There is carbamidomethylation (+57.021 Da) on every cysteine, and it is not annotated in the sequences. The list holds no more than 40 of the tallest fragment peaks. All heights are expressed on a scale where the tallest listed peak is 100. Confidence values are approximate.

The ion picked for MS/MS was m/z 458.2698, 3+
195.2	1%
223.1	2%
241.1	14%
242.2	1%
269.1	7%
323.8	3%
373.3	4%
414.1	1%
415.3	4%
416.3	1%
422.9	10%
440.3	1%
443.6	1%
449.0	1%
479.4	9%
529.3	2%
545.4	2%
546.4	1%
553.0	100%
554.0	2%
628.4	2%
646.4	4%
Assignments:
646.4 → y6
323.8 → y6^2+
373.3 → y7^2+ +V
422.9 → y8^2+ +V
479.4 → y9^2+ +L
553.0 → y10^2+ +F
269.1 → b2 +[+26.0157]-EI
628.4 → b5 +FLV
241.1 → a2
First choice: [+26.0157]-EIFLVVTGANKR (prob. 45%) / [+26.0157]-EIFIVVTGANKR (prob. 45%)
I/L variants: identical fragment masses.
Observed mass: 1371.788 Da

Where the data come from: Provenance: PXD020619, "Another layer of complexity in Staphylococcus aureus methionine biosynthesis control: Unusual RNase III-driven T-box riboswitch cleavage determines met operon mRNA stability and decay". Sample organism: Staphylococcus aureus subsp. aureus str. Newman. The sample: strain: Newman; material: cells; medium: chemically defined medium without methionine; treatment: methionine addition after methionine deprivation; dose: 10 mM methionine. Proteolysis: trypsin. Fragment m/z values are accurate only to about 0.5.